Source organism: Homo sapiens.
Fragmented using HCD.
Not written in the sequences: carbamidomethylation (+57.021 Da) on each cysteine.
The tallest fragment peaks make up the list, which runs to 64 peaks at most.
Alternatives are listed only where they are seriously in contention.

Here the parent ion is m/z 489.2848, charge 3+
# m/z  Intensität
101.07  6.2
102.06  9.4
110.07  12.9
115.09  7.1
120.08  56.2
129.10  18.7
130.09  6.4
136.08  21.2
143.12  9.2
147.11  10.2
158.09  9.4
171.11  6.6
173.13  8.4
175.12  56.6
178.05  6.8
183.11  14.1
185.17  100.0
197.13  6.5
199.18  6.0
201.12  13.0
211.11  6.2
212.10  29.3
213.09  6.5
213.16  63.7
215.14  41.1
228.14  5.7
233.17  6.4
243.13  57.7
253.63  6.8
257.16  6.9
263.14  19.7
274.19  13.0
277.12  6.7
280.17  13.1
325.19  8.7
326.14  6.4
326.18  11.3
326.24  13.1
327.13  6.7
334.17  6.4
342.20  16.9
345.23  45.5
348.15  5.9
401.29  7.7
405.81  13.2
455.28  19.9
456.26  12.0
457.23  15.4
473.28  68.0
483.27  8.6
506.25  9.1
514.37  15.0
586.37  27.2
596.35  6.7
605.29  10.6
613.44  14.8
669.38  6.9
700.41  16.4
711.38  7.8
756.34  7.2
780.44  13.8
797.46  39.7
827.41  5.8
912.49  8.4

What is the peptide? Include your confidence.
LVLEVDPNIQAVR (prob. 99%)

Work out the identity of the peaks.
101.07: imm Q
102.06: imm E
143.12: internal AV-28
158.09: y1-17
171.11: internal AV
175.12: y1
185.17: a2
212.10: internal PN
213.09: internal DP
213.16: b2
215.14: internal LE-28
243.13: internal LE
257.16: y2-17
274.19: y2
325.19: internal PNI
326.24: b3
327.13: internal DPN
342.20: internal VLE
345.23: y3
455.28: b4
456.26: y4-17
473.28: y4
586.37: y5
669.38: b6
700.41: y6
780.44: y7-17
797.46: y7
912.49: y8